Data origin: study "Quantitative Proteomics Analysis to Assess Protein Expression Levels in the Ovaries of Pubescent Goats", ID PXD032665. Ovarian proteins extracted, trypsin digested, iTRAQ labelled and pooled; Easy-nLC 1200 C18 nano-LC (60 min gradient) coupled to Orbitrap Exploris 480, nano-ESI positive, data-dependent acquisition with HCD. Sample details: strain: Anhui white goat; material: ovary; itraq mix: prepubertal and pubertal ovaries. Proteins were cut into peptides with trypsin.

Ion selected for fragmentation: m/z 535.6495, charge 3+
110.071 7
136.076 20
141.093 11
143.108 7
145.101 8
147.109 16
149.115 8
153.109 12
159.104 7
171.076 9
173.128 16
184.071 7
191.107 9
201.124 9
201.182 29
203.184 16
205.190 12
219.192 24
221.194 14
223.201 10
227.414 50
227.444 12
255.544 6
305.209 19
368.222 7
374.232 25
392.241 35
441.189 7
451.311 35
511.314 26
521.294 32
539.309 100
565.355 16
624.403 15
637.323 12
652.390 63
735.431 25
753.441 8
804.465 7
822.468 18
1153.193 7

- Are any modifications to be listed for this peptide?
  Yes, record an iTRAQ 8-plex tag on the N-terminus and an iTRAQ 8-plex tag on K9.

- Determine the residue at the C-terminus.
  The residue is lysine (K).

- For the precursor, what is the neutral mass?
  The calculation (m/z − 1.00728) × 3 returns 1603.927 Da.

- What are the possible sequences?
  (+304.21)-SFITSISNK(+304.21) 0.99

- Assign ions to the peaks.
  y1+ = 451.311 | y2+ = 565.355 | b1+ = 392.241 | b2+ = 539.309 | b3+ = 652.390 | b4+ = 753.441 | y4-H2O++ = 374.232 | b2-H2O+ = 521.294 | b4-H2O+ = 735.431 | b5-H2O+ = 822.468 | a2+ = 511.314 | a3+ = 624.403 | intact tag = 305.209

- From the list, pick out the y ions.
  y1 and y2.